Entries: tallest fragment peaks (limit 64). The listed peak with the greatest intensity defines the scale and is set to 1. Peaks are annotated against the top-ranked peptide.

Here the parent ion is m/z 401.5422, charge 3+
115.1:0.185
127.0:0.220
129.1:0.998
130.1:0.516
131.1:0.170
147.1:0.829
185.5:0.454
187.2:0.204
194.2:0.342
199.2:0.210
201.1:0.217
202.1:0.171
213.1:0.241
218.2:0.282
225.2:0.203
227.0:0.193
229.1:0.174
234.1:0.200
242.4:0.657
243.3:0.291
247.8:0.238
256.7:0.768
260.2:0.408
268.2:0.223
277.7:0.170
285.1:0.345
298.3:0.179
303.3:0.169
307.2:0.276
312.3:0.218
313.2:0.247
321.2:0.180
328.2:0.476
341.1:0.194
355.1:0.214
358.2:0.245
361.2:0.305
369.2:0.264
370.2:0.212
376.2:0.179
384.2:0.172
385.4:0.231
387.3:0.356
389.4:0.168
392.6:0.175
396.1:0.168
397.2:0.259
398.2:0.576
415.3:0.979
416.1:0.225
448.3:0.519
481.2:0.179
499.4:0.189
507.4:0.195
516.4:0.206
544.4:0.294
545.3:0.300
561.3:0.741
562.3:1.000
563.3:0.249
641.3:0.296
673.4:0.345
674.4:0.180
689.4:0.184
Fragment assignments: 129.1: y1-H2O; 147.1: y1; 256.7: b5(2+); 260.2: y2; 321.2: b6(2+); 328.2: b3; 361.2: y3; 397.2: b4-H2O; 398.2: b4-NH3; 415.3: b4; 416.1: b4+i; 448.3: y4; 516.4: y9(2+); 562.3: y5; 563.3: y5+i; 641.3: b6
Best candidate: GNRSPENSTIK
Probability correct: 99%
Alternatives: none found
Elemental formula: C48H83N17O19
Calculated mass: 1201.6051 Da
Intensity explained: 40%
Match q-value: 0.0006
Residues whose order the peaks leave open: G1-N2

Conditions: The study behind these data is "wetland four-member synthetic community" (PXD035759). Conditions of this sample: organism: Ruminiclostridium cellulolyticum + Desulfovibrio vulgaris + Methanospirillum hungatei + Methanosaeta concilii; strain: H10 + Hildenborough + JF-1 + GP6; material: cells (quad-culture cell pellet); medium: modified VM medium with 10 g/L cellulose. Peptides were produced with trypsin as the protease. Measured on LTQ Orbitrap Elite (HCD). Fragment m/z values are accurate only to about 0.5.